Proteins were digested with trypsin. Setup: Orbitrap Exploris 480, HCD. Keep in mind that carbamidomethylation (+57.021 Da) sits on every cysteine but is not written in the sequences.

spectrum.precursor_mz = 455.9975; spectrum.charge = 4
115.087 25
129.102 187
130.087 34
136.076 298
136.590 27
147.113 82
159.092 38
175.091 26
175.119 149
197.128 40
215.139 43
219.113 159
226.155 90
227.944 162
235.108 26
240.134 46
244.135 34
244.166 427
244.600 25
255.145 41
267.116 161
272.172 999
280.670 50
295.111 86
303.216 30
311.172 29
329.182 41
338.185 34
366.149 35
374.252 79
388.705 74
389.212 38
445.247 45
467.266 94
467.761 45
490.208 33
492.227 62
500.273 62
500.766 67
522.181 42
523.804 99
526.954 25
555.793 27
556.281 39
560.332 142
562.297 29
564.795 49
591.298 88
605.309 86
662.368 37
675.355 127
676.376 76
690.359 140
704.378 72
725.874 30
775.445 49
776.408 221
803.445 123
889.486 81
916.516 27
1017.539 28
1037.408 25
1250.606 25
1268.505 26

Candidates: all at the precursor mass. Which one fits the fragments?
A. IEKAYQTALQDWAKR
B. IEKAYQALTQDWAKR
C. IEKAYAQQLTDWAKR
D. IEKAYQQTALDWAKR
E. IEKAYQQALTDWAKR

Choice C (IEKAYAQQLTDWAKR).

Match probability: 0.99
Marked peaks: 136.076 is imm. Y, 159.092 is imm. W, 175.119 is y1, 215.139 is a2, 280.670 is y4++, 303.216 is y2, 329.182 is y5-H2O++, 338.185 is y5++, 374.252 is y3, 388.705 is y6++, 445.247 is y7++, 500.273 is y8-H2O++, 500.766 is y8-NH3++, 526.954 is y13+++, 560.332 is y4, 564.795 is b10-H2O++, 675.355 is y5, 676.376 is b6, 690.359 is y11++, 725.874 is y12++, 776.408 is y6, 889.486 is y7, 1017.539 is y8